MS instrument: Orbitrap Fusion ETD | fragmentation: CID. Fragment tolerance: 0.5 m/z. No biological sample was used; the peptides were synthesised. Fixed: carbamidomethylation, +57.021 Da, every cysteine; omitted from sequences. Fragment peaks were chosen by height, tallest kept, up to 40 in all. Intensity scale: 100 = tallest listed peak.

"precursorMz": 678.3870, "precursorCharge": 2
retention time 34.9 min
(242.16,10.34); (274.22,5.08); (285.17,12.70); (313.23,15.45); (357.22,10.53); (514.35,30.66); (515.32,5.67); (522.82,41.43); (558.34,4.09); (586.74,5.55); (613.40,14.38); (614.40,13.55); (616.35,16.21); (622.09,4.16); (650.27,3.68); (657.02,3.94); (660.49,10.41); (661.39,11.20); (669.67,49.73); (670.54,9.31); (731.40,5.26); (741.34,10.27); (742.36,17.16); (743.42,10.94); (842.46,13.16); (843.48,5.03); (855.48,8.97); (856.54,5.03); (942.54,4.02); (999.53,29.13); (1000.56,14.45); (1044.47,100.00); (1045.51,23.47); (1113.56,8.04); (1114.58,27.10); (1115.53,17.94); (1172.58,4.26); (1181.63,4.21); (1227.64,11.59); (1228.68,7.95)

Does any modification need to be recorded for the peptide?
No, none to report.

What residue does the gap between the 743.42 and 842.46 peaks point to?
The gap comes to 99.04. The residue that fits is valine (V), residue mass 99.07.

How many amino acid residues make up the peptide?
Its length is 12 residues.

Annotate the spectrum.
242.16	b2
357.22	b3
514.35	y4
515.32	y4+i
613.40	y5
669.67	p-H2O²⁺
742.36	y6
743.42	b7
842.46	b8
843.48	b8+i
855.48	y7
856.54	y7+i
942.54	y8
999.53	y9
1000.56	y9+i
1114.58	y10
1115.53	y10+i
1181.63	b11
1227.64	y11
1228.68	y11+i

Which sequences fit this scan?
KIDGSLEVPLER (0.99)